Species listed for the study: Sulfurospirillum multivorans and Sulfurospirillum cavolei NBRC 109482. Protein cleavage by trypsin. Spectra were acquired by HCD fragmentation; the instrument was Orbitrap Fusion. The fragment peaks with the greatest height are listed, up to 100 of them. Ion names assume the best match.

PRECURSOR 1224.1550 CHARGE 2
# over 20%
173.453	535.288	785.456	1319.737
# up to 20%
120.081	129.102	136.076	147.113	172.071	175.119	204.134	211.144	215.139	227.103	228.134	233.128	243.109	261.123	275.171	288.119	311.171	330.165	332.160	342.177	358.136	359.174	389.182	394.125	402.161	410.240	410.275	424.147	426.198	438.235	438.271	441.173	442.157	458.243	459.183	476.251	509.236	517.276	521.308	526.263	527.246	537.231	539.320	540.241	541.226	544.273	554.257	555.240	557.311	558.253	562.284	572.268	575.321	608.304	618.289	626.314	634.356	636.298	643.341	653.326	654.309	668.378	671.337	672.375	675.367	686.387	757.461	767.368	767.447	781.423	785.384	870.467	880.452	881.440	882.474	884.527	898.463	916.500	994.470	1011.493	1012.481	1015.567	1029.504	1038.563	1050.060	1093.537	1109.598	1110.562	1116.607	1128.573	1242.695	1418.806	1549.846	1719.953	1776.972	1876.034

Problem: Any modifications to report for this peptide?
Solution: Negative.

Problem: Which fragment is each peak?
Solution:
147.113 → y1 +K
204.134 → y2 +G
275.171 → y3 +A
438.235 → y4 +Y
535.288 → y5 +P
634.356 → y6 +V
781.423 → y7 +F
882.474 → y8 +T
1038.563 → y10 +GV
1109.598 → y11 +A
1319.737 → y13 +PI
1418.806 → y14 +V
1549.846 → y15 +M
1719.953 → y17 +GI
1776.972 → y18 +G
1876.034 → y19 +V
172.071 → b2 +GN
243.109 → b3 +A
358.136 → b4 +D
459.183 → b5 +T
572.268 → b6 +I
671.337 → b7 +V
785.384 → b9 +GG
898.463 → b10 +I
1029.504 → b11 +M
1128.573 → b12 +V
129.102 → y1-H2O
441.173 → b5-H2O
442.157 → b5-NH3
554.257 → b6-H2O
555.240 → b6-NH3
653.326 → b7-H2O
654.309 → b7-NH3
767.368 → b9-H2O
880.452 → b10-H2O
881.440 → b10-NH3
1011.493 → b11-H2O
1012.481 → b11-NH3
1110.562 → b12-H2O
544.273 → a6
643.341 → a7
870.467 → a10
211.144 → internal PI
215.139 → internal TI
228.134 → internal GGI
233.128 → internal PY-CO
261.123 → internal PY
288.119 → internal ADT
330.165 → internal DTI
332.160 → internal PYA
359.174 → internal GGIM
389.182 → internal PYAG
402.161 → internal NADT
438.271 → internal PIAGV
539.320 → internal PIAGVT
120.081 → Imm-F
136.076 → Imm-Y

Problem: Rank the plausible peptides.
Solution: {"GNADTIVGGIMVPIAGVTFVPYAGK": "99%"}

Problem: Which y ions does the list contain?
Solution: y1, y2, y3, y4, y5, y6, y7, y8, y10, y11, y13, y14, y15, y17, y18 and y19.